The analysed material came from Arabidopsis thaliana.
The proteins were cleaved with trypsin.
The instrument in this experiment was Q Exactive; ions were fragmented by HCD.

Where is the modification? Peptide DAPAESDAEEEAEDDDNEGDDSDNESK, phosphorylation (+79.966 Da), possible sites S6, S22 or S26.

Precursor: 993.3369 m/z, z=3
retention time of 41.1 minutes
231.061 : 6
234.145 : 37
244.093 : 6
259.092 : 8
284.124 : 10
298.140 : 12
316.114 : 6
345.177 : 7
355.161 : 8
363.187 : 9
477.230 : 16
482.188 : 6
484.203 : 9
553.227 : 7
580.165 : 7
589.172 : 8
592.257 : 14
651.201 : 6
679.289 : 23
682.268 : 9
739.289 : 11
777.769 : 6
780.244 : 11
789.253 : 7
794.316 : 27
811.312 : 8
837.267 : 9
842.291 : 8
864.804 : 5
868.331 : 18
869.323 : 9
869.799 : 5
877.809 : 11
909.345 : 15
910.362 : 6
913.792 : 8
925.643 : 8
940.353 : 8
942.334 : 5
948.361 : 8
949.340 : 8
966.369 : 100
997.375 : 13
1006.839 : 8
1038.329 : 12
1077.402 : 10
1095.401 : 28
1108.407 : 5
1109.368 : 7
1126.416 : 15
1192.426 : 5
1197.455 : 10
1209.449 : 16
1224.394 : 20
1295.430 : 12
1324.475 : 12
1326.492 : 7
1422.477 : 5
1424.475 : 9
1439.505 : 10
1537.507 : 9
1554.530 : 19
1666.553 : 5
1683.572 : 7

Site assignment: S6 (DAPAES(ph)DAEEEAEDDDNEGDDSDNESK). y7 at 794.316, y9 at 966.369 and y10 at 1095.401: consistent with S6, not with S22. Supporting ion data: y2 at 234.145, y9 at 966.369 and y10 at 1095.401. Fit: S6, not S26.

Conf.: high, 99%
Ion assignments: 231.061: DD internal; 234.145: y2; 244.093: NE internal; 259.092: EE internal; 284.124: b3; 298.140: PAE internal; 316.114: DAE internal; 345.177: y3-H2O; 355.161: b4; 363.187: y3; 477.230: y4; 484.203: b5; 553.227: b6-H3PO4; 580.165: PAES(ph)D internal; 592.257: y5; 651.201: b6; 679.289: y6; 739.289: b8-H3PO4; 777.769: y14^2; 794.316: y7; 837.267: b8; 842.291: y15^2; 868.331: b9-H3PO4; 877.809: y16^2; 909.345: y8; 942.334: y17^2; 948.361: y9-H2O; 949.340: y9-NH3; 966.369: y9; 997.375: b10-H3PO4; 1077.402: y10-H2O; 1095.401: y10; 1126.416: b11-H3PO4; 1192.426: y11-NH3; 1197.455: b12-H3PO4; 1209.449: y11; 1224.394: b11; 1295.430: b12; 1324.475: y12; 1326.492: b13-H3PO4; 1422.477: y13-NH3; 1424.475: b13; 1439.505: y13; 1537.507: y14-NH3; 1554.530: y14; 1666.553: y15-NH3; 1683.572: y15